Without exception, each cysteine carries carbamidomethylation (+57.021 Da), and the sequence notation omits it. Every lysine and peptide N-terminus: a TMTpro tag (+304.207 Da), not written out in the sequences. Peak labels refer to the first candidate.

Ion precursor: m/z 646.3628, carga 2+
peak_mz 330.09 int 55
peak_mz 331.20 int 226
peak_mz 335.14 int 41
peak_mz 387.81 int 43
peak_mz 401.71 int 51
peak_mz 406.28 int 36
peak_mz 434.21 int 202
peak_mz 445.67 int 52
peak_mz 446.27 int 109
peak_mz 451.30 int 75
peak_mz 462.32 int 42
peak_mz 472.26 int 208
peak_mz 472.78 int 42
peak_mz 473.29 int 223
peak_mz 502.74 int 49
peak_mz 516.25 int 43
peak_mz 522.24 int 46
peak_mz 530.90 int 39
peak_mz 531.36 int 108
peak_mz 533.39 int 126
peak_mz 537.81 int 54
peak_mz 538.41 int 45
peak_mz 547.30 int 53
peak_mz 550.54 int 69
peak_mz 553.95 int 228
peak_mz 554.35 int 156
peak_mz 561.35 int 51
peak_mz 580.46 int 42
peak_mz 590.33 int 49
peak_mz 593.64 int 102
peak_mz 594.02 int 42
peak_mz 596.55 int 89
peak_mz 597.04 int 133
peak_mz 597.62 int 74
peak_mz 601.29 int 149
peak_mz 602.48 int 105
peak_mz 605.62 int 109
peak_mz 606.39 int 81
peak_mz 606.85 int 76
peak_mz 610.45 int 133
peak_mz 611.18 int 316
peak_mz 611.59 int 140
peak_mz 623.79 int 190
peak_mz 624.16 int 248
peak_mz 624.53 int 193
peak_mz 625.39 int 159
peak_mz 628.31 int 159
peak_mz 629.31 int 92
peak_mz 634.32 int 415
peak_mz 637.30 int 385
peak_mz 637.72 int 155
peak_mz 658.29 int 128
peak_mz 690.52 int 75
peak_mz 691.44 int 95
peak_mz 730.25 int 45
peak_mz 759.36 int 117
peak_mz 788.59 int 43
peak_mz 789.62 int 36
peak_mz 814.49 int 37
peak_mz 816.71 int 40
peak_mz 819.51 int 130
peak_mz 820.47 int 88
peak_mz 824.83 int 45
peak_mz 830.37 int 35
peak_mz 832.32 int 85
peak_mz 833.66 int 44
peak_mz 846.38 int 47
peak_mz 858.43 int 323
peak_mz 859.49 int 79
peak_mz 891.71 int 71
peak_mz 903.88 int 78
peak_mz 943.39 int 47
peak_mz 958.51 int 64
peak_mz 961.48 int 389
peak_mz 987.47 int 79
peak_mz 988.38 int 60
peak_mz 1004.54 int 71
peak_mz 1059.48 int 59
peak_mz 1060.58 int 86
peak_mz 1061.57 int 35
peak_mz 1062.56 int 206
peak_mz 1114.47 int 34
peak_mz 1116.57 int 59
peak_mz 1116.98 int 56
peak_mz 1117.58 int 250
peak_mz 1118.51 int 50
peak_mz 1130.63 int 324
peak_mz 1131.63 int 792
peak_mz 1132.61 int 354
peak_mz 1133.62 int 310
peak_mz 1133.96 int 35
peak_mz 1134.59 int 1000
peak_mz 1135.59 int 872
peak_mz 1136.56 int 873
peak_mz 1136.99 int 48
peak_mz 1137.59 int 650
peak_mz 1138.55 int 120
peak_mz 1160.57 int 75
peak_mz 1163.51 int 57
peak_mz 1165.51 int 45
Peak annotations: 634.32: b3, 961.48: b6, 637.30: precursor-H2O++, 858.43: y8, 1117.58: b8, 331.20: y3, 434.21: b1, 658.29: y6, 533.39: b2, 759.36: y7, 1060.58: b7, 832.32: b5, 859.49: y8 isotope, 561.35: y5, 1118.51: b8 isotope, 943.39: b6-H2O, 814.49: b5-H2O, 406.28: a1, 1061.57: b7 isotope
Likeliest peptide: EVTPTEVGR (0.99)
Molecular formula: C49[13C]7H95N13[15N]2O19; Theoretical neutral mass: 1290.7104 Da; Error: +0.5 ppm; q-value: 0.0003; Residues whose order the peaks leave open: none

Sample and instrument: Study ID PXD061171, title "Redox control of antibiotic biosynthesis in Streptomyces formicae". organism=Streptomyces formicae. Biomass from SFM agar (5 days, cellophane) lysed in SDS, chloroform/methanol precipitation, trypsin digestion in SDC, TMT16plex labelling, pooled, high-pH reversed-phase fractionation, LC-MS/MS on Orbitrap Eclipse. The sample: material: whole-cell biomass; medium: SFM agar; time: 5 days growth. Cleaved with trypsin. The instrument in this experiment was Orbitrap Eclipse; ions were fragmented by CID. Low-resolution MS/MS; allow 0.5 m/z on fragment masses.